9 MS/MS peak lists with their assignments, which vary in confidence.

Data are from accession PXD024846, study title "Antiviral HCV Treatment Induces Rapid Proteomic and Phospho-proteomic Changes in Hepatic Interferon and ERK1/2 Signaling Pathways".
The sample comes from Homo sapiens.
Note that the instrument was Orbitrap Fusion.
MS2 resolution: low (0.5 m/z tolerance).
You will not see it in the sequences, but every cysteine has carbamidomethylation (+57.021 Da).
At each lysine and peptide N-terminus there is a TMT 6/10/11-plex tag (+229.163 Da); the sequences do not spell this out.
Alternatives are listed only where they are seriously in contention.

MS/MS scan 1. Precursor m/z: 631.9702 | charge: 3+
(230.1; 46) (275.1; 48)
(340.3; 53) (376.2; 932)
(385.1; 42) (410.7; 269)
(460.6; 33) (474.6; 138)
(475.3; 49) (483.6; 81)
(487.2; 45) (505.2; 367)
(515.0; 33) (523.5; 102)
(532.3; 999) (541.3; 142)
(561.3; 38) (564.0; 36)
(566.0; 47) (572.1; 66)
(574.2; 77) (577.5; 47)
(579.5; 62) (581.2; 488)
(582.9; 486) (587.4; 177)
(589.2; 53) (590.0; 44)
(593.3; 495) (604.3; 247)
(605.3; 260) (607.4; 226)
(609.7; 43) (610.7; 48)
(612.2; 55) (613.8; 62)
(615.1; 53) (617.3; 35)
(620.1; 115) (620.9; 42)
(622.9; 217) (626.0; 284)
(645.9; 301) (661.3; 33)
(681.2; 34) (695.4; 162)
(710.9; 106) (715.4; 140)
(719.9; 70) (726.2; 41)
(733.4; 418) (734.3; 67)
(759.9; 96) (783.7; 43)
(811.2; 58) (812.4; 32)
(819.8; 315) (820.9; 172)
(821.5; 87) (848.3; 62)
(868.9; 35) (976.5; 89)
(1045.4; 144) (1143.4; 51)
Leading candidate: YRSDS[+79.9663]QDEVEK
Confidence: 0.99
Marked peaks:
(230.1; 46)[none] (275.1; 48)[b_2++]
(340.3; 53)[none] (376.2; 932)[y_1]
(385.1; 42)[none] (410.7; 269)[b_5-H3PO4++]
(460.6; 33)[none] (474.6; 138)[b_6-H3PO4++]
(475.3; 49)[none] (483.6; 81)[none]
(487.2; 45)[y_2-H2O] (505.2; 367)[y_2]
(515.0; 33)[none] (523.5; 102)[y_7-H3PO4++ or b_6++]
(532.3; 999)[b_7-H3PO4++ or b_2-NH3] (541.3; 142)[none]
(561.3; 38)[none] (564.0; 36)[none]
(566.0; 47)[none] (572.1; 66)[none]
(574.2; 77)[none] (577.5; 47)[none]
(579.5; 62)[none] (581.2; 488)[b_7++]
(582.9; 486)[none] (587.4; 177)[y_3-NH3]
(589.2; 53)[none] (590.0; 44)[none]
(593.3; 495)[none] (604.3; 247)[y_3]
(605.3; 260)[none] (607.4; 226)[none]
(609.7; 43)[none] (610.7; 48)[none]
(612.2; 55)[none] (613.8; 62)[none]
(615.1; 53)[none] (617.3; 35)[none]
(620.1; 115)[none] (620.9; 42)[none]
(622.9; 217)[none] (626.0; 284)[precursor-H2O+++]
(645.9; 301)[b_8++] (661.3; 33)[none]
(681.2; 34)[none] (695.4; 162)[b_9++]
(710.9; 106)[b_10-H3PO4++] (715.4; 140)[y_4-H2O]
(719.9; 70)[none] (726.2; 41)[none]
(733.4; 418)[y_4] (734.3; 67)[none]
(759.9; 96)[b_10++] (783.7; 43)[none]
(811.2; 58)[none] (812.4; 32)[none]
(819.8; 315)[none] (820.9; 172)[none]
(821.5; 87)[none] (848.3; 62)[y_5]
(868.9; 35)[none] (976.5; 89)[y_6]
(1045.4; 144)[y_7-H3PO4] (1143.4; 51)[none]

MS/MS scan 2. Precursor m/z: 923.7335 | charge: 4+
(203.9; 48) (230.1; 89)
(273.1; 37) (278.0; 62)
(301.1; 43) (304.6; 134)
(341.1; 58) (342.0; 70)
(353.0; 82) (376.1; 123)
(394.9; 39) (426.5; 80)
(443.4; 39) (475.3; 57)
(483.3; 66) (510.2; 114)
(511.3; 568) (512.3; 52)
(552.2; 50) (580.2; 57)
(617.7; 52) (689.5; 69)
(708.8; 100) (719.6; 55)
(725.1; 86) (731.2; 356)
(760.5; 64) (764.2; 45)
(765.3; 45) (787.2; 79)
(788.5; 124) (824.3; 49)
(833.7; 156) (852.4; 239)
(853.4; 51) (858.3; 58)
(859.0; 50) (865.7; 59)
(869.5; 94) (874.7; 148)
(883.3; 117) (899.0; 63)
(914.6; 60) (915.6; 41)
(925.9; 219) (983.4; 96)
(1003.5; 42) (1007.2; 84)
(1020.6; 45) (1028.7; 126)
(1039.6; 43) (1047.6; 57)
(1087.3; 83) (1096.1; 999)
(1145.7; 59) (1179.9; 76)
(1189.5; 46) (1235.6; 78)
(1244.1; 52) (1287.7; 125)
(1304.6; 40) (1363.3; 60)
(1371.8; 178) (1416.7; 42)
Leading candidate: APLPPM[+15.9949]PASQS[+79.9663]VPQDLAHIQERPASCIVK
Confidence: 0.75
Other possibilities: APLPPM[+15.9949]PAS[+79.9663]QSVPQDLAHIQERPASCIVK (prob. 0.20)
Marked peaks for the leading candidate:
(203.9; 48)[none] (230.1; 89)[none]
(273.1; 37)[a_1] (278.0; 62)[none]
(301.1; 43)[b_1] (304.6; 134)[b_4++]
(341.1; 58)[none] (342.0; 70)[none]
(353.0; 82)[b_5++] (376.1; 123)[y_1]
(394.9; 39)[none] (426.5; 80)[none]
(443.4; 39)[none] (475.3; 57)[y_2]
(483.3; 66)[a_3] (510.2; 114)[none]
(511.3; 568)[b_3] (512.3; 52)[b_3 M+1]
(552.2; 50)[none] (580.2; 57)[none]
(617.7; 52)[none] (689.5; 69)[none]
(708.8; 100)[y_10++] (719.6; 55)[none]
(725.1; 86)[y_17-H2O+++] (731.2; 356)[y_17+++]
(760.5; 64)[none] (764.2; 45)[none]
(765.3; 45)[y_11++] (787.2; 79)[none]
(788.5; 124)[none] (824.3; 49)[none]
(833.7; 156)[none] (852.4; 239)[b_6]
(853.4; 51)[b_6 M+1] (858.3; 58)[none]
(859.0; 50)[none] (865.7; 59)[none]
(869.5; 94)[y_13++] (874.7; 148)[none]
(883.3; 117)[none] (899.0; 63)[none]
(914.6; 60)[none] (915.6; 41)[none]
(925.9; 219)[y_14++] (983.4; 96)[y_15++]
(1003.5; 42)[y_7] (1007.2; 84)[none]
(1020.6; 45)[b_8] (1028.7; 126)[y_26-H3PO4+++ or y_25+++]
(1039.6; 43)[none] (1047.6; 57)[y_16++]
(1087.3; 83)[y_17-H2O++ or y_17-NH3++] (1096.1; 999)[y_17++]
(1145.7; 59)[y_18++] (1179.9; 76)[none]
(1189.5; 46)[none] (1235.6; 78)[b_10]
(1244.1; 52)[y_20-H3PO4++] (1287.7; 125)[y_21-H3PO4++]
(1304.6; 40)[b_11-H3PO4] (1363.3; 60)[none]
(1371.8; 178)[y_23-H3PO4++] (1416.7; 42)[y_10]

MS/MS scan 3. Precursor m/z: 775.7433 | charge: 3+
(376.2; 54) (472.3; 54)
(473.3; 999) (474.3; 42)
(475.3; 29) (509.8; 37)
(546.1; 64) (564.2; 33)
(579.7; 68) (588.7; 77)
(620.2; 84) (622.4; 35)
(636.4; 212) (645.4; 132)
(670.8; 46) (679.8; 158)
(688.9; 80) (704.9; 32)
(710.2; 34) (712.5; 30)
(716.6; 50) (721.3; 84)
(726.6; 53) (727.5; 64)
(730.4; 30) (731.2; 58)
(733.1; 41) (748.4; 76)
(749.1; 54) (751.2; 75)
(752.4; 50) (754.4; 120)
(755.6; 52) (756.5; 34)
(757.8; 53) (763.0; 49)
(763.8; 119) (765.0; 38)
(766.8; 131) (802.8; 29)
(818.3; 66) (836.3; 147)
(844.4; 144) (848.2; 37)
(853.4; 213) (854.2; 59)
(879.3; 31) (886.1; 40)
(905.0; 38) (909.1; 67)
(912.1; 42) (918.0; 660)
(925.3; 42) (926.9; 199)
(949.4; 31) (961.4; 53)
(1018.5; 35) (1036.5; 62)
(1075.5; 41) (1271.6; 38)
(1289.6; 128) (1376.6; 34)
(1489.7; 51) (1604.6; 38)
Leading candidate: GPS[+79.9663]PSLLNTISLDTM[+15.9949]PK
Confidence: 0.65
Other possibilities: GPSPS[+79.9663]LLNTISLDTM[+15.9949]PK (prob. 0.35)
Marked peaks for the leading candidate:
(376.2; 54)[y_1] (472.3; 54)[none]
(473.3; 999)[y_2] (474.3; 42)[y_2 M+1]
(475.3; 29)[none] (509.8; 37)[none]
(546.1; 64)[none] (564.2; 33)[none]
(579.7; 68)[b_9-H2O++] (588.7; 77)[b_9++]
(620.2; 84)[y_3 or a_4] (622.4; 35)[none]
(636.4; 212)[b_10-H2O++] (645.4; 132)[b_10++]
(670.8; 46)[none] (679.8; 158)[b_11-H2O++]
(688.9; 80)[b_11++] (704.9; 32)[none]
(710.2; 34)[none] (712.5; 30)[none]
(716.6; 50)[none] (721.3; 84)[y_4]
(726.6; 53)[none] (727.5; 64)[none]
(730.4; 30)[none] (731.2; 58)[none]
(733.1; 41)[none] (748.4; 76)[none]
(749.1; 54)[none] (751.2; 75)[none]
(752.4; 50)[none] (754.4; 120)[b_13-H3PO4++]
(755.6; 52)[none] (756.5; 34)[none]
(757.8; 53)[none] (763.0; 49)[none]
(763.8; 119)[none] (765.0; 38)[none]
(766.8; 131)[none] (802.8; 29)[none]
(818.3; 66)[y_5-H2O] (836.3; 147)[y_5]
(844.4; 144)[b_14-H2O++] (848.2; 37)[b_6]
(853.4; 213)[b_14++] (854.2; 59)[none]
(879.3; 31)[none] (886.1; 40)[none]
(905.0; 38)[none] (909.1; 67)[none]
(912.1; 42)[none] (918.0; 660)[b_15-H2O++]
(925.3; 42)[none] (926.9; 199)[b_15++ or b_16-H3PO4++]
(949.4; 31)[y_6] (961.4; 53)[b_7]
(1018.5; 35)[y_7-H2O] (1036.5; 62)[y_7]
(1075.5; 41)[b_8] (1271.6; 38)[b_10-H2O]
(1289.6; 128)[b_10] (1376.6; 34)[b_11]
(1489.7; 51)[b_12] (1604.6; 38)[b_13]

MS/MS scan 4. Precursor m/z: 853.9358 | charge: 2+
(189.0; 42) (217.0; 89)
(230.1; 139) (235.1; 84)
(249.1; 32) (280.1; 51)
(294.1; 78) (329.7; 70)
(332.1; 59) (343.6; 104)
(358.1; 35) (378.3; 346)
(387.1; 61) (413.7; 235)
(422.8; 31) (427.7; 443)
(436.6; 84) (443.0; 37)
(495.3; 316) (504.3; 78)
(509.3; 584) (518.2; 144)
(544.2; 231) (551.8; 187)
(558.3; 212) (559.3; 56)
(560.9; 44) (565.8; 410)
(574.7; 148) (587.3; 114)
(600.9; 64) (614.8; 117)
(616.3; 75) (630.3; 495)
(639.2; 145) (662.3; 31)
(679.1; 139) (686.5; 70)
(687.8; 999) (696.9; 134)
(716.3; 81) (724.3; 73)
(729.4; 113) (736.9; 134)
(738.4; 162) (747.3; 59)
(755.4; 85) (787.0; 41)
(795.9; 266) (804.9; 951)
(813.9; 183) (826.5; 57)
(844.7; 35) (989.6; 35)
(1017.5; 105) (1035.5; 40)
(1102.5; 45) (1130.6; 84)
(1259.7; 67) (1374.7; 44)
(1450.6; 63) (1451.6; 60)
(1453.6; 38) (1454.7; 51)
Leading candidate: KVS[+79.9663]VYLEDTD
Confidence: 0.99
Marked peaks:
(189.0; 42)[none] (217.0; 89)[y_2-H2O]
(230.1; 139)[none] (235.1; 84)[y_2]
(249.1; 32)[none] (280.1; 51)[none]
(294.1; 78)[none] (329.7; 70)[none]
(332.1; 59)[y_3-H2O] (343.6; 104)[none]
(358.1; 35)[none] (378.3; 346)[none]
(387.1; 61)[none] (413.7; 235)[none]
(422.8; 31)[none] (427.7; 443)[none]
(436.6; 84)[none] (443.0; 37)[none]
(495.3; 316)[none] (504.3; 78)[none]
(509.3; 584)[b_5-H3PO4++] (518.2; 144)[none]
(544.2; 231)[none] (551.8; 187)[none]
(558.3; 212)[b_5++] (559.3; 56)[none]
(560.9; 44)[none] (565.8; 410)[b_6-H3PO4++]
(574.7; 148)[none] (587.3; 114)[b_1]
(600.9; 64)[none] (614.8; 117)[b_6++]
(616.3; 75)[none] (630.3; 495)[b_7-H3PO4++]
(639.2; 145)[none] (662.3; 31)[none]
(679.1; 139)[none] (686.5; 70)[b_2]
(687.8; 999)[b_8-H3PO4++] (696.9; 134)[none]
(716.3; 81)[none] (724.3; 73)[none]
(729.4; 113)[none] (736.9; 134)[b_8++]
(738.4; 162)[b_9-H3PO4++] (747.3; 59)[none]
(755.4; 85)[y_6 or b_3-H3PO4] (787.0; 41)[none]
(795.9; 266)[none] (804.9; 951)[precursor-H3PO4++]
(813.9; 183)[none] (826.5; 57)[none]
(844.7; 35)[none] (989.6; 35)[none]
(1017.5; 105)[b_5-H3PO4] (1035.5; 40)[none]
(1102.5; 45)[y_9-H2O] (1130.6; 84)[b_6-H3PO4]
(1259.7; 67)[b_7-H3PO4] (1374.7; 44)[b_8-H3PO4]
(1450.6; 63)[none] (1451.6; 60)[none]
(1453.6; 38)[none] (1454.7; 51)[b_8-H2O]

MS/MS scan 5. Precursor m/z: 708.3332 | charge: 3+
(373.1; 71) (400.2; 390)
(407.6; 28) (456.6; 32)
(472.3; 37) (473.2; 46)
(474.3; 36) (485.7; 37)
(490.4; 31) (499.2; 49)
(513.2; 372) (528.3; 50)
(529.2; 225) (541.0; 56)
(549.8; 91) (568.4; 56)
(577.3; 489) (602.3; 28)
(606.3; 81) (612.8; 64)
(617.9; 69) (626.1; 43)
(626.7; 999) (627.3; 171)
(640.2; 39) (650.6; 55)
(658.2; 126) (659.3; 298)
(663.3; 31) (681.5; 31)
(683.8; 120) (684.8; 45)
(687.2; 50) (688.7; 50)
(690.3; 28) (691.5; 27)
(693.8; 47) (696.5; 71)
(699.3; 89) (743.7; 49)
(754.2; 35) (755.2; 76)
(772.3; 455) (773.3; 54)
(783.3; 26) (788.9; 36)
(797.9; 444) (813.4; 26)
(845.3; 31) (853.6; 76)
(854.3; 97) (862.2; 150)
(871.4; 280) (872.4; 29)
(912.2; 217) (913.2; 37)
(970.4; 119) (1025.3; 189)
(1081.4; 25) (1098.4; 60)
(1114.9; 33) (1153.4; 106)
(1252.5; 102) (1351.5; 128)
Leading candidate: EET[+79.9663]NEIQVVNEEPQR
Confidence: 0.99
Marked peaks:
(373.1; 71)[none] (400.2; 390)[y_3]
(407.6; 28)[none] (456.6; 32)[none]
(472.3; 37)[none] (473.2; 46)[none]
(474.3; 36)[none] (485.7; 37)[y_8++]
(490.4; 31)[none] (499.2; 49)[none]
(513.2; 372)[b_6++] (528.3; 50)[b_7-H3PO4++]
(529.2; 225)[y_4] (541.0; 56)[none]
(549.8; 91)[y_9++] (568.4; 56)[none]
(577.3; 489)[b_7++] (602.3; 28)[none]
(606.3; 81)[y_10++] (612.8; 64)[none]
(617.9; 69)[none] (626.1; 43)[none]
(626.7; 999)[b_8++] (627.3; 171)[none]
(640.2; 39)[y_5-H2O] (650.6; 55)[none]
(658.2; 126)[y_5] (659.3; 298)[none]
(663.3; 31)[none] (681.5; 31)[none]
(683.8; 120)[none] (684.8; 45)[none]
(687.2; 50)[none] (688.7; 50)[none]
(690.3; 28)[none] (691.5; 27)[none]
(693.8; 47)[none] (696.5; 71)[none]
(699.3; 89)[none] (743.7; 49)[none]
(754.2; 35)[y_6-H2O] (755.2; 76)[none]
(772.3; 455)[y_6] (773.3; 54)[y_6 M+1]
(783.3; 26)[b_4] (788.9; 36)[none]
(797.9; 444)[b_11++] (813.4; 26)[b_12-H3PO4++]
(845.3; 31)[none] (853.6; 76)[none]
(854.3; 97)[y_7-NH3] (862.2; 150)[b_12++ or b_13-H3PO4++]
(871.4; 280)[y_7] (872.4; 29)[y_7 M+1]
(912.2; 217)[b_5] (913.2; 37)[b_5 M+1]
(970.4; 119)[y_8] (1025.3; 189)[b_6]
(1081.4; 25)[none] (1098.4; 60)[y_9]
(1114.9; 33)[none] (1153.4; 106)[b_7]
(1252.5; 102)[b_8] (1351.5; 128)[b_9]

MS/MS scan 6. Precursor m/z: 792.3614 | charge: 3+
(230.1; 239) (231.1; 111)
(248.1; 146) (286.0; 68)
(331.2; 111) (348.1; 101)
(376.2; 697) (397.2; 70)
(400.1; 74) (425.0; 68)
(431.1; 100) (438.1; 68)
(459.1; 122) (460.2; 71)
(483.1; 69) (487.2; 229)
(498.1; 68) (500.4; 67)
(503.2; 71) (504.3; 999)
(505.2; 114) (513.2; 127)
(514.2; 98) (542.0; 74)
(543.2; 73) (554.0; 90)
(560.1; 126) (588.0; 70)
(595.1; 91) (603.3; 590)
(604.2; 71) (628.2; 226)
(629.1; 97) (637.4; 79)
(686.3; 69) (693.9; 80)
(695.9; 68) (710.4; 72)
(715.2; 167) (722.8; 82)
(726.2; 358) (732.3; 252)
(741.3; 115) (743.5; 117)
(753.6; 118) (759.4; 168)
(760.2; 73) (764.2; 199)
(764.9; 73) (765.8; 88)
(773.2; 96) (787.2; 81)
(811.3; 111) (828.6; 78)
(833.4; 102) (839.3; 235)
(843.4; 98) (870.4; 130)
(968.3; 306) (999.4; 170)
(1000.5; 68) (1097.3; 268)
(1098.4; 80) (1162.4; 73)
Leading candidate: TS[+79.9663]LDIEEYS[+79.9663]DTEVQK
Confidence: 0.90
Other possibilities: T[+79.9663]SLDIEEYS[+79.9663]DTEVQK (prob. 0.05)
Marked peaks for the leading candidate:
(230.1; 239)[none] (231.1; 111)[none]
(248.1; 146)[none] (286.0; 68)[none]
(331.2; 111)[b_1] (348.1; 101)[none]
(376.2; 697)[y_1] (397.2; 70)[none]
(400.1; 74)[b_2-H3PO4] (425.0; 68)[none]
(431.1; 100)[none] (438.1; 68)[none]
(459.1; 122)[none] (460.2; 71)[none]
(483.1; 69)[none] (487.2; 229)[y_2-NH3]
(498.1; 68)[b_2] (500.4; 67)[b_7-H3PO4++]
(503.2; 71)[none] (504.3; 999)[y_2]
(505.2; 114)[y_2 M+1] (513.2; 127)[b_3-H3PO4]
(514.2; 98)[none] (542.0; 74)[none]
(543.2; 73)[none] (554.0; 90)[none]
(560.1; 126)[none] (588.0; 70)[none]
(595.1; 91)[none] (603.3; 590)[y_3]
(604.2; 71)[y_3 M+1] (628.2; 226)[b_4-H3PO4]
(629.1; 97)[b_4-H3PO4 M+1] (637.4; 79)[none]
(686.3; 69)[none] (693.9; 80)[none]
(695.9; 68)[none] (710.4; 72)[none]
(715.2; 167)[none] (722.8; 82)[b_10-H3PO4++]
(726.2; 358)[b_4] (732.3; 252)[y_4]
(741.3; 115)[b_5-H3PO4] (743.5; 117)[none]
(753.6; 118)[none] (759.4; 168)[none]
(760.2; 73)[none] (764.2; 199)[none]
(764.9; 73)[none] (765.8; 88)[none]
(773.2; 96)[b_11-H3PO4++] (787.2; 81)[none]
(811.3; 111)[none] (828.6; 78)[none]
(833.4; 102)[y_5] (839.3; 235)[b_5]
(843.4; 98)[none] (870.4; 130)[b_6-H3PO4]
(968.3; 306)[b_6] (999.4; 170)[b_7-H3PO4]
(1000.5; 68)[none] (1097.3; 268)[b_7]
(1098.4; 80)[b_7 M+1] (1162.4; 73)[none]

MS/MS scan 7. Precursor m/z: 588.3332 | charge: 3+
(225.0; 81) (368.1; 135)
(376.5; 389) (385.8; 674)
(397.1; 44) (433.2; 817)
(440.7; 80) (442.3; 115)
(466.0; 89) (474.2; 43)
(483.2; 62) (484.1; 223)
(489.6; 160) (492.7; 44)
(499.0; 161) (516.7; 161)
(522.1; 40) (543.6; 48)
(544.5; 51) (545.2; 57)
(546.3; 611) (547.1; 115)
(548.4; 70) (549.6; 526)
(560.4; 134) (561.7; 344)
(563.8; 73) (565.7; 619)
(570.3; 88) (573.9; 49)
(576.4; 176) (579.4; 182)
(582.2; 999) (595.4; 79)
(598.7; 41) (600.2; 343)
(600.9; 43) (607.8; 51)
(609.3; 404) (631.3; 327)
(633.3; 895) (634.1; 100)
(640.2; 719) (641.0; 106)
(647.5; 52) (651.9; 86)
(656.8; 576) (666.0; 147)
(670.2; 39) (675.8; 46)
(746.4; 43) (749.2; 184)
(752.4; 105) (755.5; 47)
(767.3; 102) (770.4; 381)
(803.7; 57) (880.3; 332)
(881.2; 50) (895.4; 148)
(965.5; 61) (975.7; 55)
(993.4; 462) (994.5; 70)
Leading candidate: SS[+79.9663]PSVLIHSLGK
Confidence: 0.75
Other possibilities: S[+79.9663]SPSVLIHSLGK (prob. 0.20)
Marked peaks for the leading candidate:
(225.0; 81)[none] (368.1; 135)[none]
(376.5; 389)[none] (385.8; 674)[y_5++]
(397.1; 44)[none] (433.2; 817)[y_2]
(440.7; 80)[b_6++] (442.3; 115)[y_6++]
(466.0; 89)[none] (474.2; 43)[none]
(483.2; 62)[b_3-H3PO4] (484.1; 223)[b_2]
(489.6; 160)[none] (492.7; 44)[none]
(499.0; 161)[y_7++] (516.7; 161)[b_8-H3PO4++]
(522.1; 40)[none] (543.6; 48)[none]
(544.5; 51)[none] (545.2; 57)[none]
(546.3; 611)[y_3] (547.1; 115)[y_3 M+1]
(548.4; 70)[none] (549.6; 526)[none]
(560.4; 134)[b_9-H3PO4++] (561.7; 344)[none]
(563.8; 73)[none] (565.7; 619)[b_8++]
(570.3; 88)[none] (573.9; 49)[none]
(576.4; 176)[none] (579.4; 182)[none]
(582.2; 999)[precursor-H2O+++] (595.4; 79)[none]
(598.7; 41)[none] (600.2; 343)[b_9-H2O++]
(600.9; 43)[none] (607.8; 51)[none]
(609.3; 404)[b_9++] (631.3; 327)[none]
(633.3; 895)[y_4] (634.1; 100)[y_4 M+1]
(640.2; 719)[y_10++] (641.0; 106)[none]
(647.5; 52)[none] (651.9; 86)[none]
(656.8; 576)[b_10-H2O++] (666.0; 147)[b_10++]
(670.2; 39)[none] (675.8; 46)[none]
(746.4; 43)[none] (749.2; 184)[b_5-H2O]
(752.4; 105)[y_5-H2O] (755.5; 47)[none]
(767.3; 102)[b_5] (770.4; 381)[y_5]
(803.7; 57)[none] (880.3; 332)[b_6]
(881.2; 50)[b_6 M+1] (895.4; 148)[b_7-H3PO4]
(965.5; 61)[none] (975.7; 55)[none]
(993.4; 462)[b_7] (994.5; 70)[b_7 M+1]

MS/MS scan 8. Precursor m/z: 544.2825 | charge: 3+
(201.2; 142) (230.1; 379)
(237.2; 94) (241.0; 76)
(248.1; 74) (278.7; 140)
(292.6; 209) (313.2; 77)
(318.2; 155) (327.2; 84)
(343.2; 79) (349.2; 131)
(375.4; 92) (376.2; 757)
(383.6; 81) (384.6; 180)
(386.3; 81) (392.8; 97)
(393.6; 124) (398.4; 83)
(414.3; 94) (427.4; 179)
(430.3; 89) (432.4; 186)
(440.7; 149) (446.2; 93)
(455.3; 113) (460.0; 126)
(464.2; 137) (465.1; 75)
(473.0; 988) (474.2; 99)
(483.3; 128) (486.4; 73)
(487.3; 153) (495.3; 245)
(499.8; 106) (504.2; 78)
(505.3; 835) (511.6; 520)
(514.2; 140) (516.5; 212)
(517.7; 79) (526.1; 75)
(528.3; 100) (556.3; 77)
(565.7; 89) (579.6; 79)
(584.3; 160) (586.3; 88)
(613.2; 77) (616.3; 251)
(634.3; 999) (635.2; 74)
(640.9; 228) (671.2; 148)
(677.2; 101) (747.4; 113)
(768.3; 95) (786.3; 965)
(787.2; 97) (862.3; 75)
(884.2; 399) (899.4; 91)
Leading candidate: LAS[+79.9663]TSDIEEK
Confidence: 0.80
Other possibilities: LAST[+79.9663]SDIEEK (prob. 0.10); LASTS[+79.9663]DIEEK (prob. 0.05)
Marked peaks for the leading candidate:
(201.2; 142)[none] (230.1; 379)[none]
(237.2; 94)[none] (241.0; 76)[none]
(248.1; 74)[none] (278.7; 140)[none]
(292.6; 209)[none] (313.2; 77)[none]
(318.2; 155)[none] (327.2; 84)[none]
(343.2; 79)[b_1] (349.2; 131)[none]
(375.4; 92)[none] (376.2; 757)[y_1]
(383.6; 81)[none] (384.6; 180)[none]
(386.3; 81)[a_2] (392.8; 97)[none]
(393.6; 124)[b_6-H3PO4++] (398.4; 83)[none]
(414.3; 94)[b_2] (427.4; 179)[none]
(430.3; 89)[none] (432.4; 186)[none]
(440.7; 149)[none] (446.2; 93)[none]
(455.3; 113)[none] (460.0; 126)[none]
(464.2; 137)[none] (465.1; 75)[none]
(473.0; 988)[none] (474.2; 99)[none]
(483.3; 128)[b_3-H3PO4] (486.4; 73)[none]
(487.3; 153)[y_2-H2O] (495.3; 245)[none]
(499.8; 106)[none] (504.2; 78)[none]
(505.3; 835)[y_2] (511.6; 520)[precursor-H3PO4+++]
(514.2; 140)[none] (516.5; 212)[none]
(517.7; 79)[none] (526.1; 75)[y_7++]
(528.3; 100)[none] (556.3; 77)[none]
(565.7; 89)[none] (579.6; 79)[none]
(584.3; 160)[b_4-H3PO4] (586.3; 88)[none]
(613.2; 77)[none] (616.3; 251)[y_3-H2O]
(634.3; 999)[y_3] (635.2; 74)[y_3 M+1]
(640.9; 228)[none] (671.2; 148)[b_5-H3PO4]
(677.2; 101)[none] (747.4; 113)[y_4]
(768.3; 95)[none] (786.3; 965)[b_6-H3PO4]
(787.2; 97)[b_6-H3PO4 M+1] (862.3; 75)[y_5]
(884.2; 399)[b_6] (899.4; 91)[b_7-H3PO4]

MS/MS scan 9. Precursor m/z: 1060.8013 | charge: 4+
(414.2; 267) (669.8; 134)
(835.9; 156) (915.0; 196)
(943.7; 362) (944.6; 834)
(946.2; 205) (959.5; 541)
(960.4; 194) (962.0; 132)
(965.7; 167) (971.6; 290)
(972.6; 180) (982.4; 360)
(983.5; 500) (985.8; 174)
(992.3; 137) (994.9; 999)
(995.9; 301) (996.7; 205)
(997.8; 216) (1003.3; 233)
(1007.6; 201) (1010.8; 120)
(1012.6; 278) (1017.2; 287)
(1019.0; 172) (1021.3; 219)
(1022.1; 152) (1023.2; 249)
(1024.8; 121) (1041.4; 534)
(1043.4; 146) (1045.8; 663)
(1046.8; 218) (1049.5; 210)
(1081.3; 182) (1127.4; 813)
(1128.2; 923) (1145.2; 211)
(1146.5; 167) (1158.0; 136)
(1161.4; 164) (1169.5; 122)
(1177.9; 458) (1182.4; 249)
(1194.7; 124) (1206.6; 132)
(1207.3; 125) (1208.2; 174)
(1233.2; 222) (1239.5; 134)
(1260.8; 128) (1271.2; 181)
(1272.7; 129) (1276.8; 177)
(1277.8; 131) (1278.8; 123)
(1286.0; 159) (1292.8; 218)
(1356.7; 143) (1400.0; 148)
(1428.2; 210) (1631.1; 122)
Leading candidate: no peptide assigned